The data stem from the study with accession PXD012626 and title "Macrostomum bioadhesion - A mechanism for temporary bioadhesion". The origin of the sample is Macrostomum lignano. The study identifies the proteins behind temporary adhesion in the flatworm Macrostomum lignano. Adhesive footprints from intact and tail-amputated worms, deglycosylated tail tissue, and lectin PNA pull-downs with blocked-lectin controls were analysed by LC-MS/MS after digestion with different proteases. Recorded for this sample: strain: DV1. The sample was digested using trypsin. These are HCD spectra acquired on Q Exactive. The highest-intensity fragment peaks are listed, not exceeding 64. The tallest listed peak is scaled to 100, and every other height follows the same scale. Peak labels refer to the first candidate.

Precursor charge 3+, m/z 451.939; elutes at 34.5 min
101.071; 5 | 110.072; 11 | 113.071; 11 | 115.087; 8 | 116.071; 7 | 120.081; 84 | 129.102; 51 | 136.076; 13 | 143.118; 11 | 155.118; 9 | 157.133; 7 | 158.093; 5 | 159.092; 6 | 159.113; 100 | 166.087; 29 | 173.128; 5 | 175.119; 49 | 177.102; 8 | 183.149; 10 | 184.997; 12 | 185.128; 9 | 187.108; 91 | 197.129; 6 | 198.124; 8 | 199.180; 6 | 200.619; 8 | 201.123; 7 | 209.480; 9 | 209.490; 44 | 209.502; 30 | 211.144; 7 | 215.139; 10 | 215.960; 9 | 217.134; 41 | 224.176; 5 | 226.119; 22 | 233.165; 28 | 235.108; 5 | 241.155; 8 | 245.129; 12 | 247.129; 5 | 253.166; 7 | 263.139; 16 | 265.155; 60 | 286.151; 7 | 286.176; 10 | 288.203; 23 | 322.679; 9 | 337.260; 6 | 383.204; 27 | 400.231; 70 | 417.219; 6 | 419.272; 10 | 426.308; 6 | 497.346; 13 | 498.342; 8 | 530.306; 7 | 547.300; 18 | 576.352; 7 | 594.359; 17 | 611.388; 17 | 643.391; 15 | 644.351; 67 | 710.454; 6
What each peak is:
175.119  y1 +R
400.231  y3 +PQ
200.619  y3^2
547.300  y4 +F
644.351  y5 +P
322.679  y5^2
426.308  b4
497.346  b5 +A
611.388  b6 +N
710.454  b7 +V
158.093  y1-NH3
286.151  y2-NH3
383.204  y3-NH3
224.176  b2-H2O
337.260  b3-H2O
594.359  b6-NH3
101.071  imm(Q)
120.081  imm(F)
Plausible peptides:
* KLLAANVPFPQR: secure, 99%
Calculated mass: 1352.7929 Da; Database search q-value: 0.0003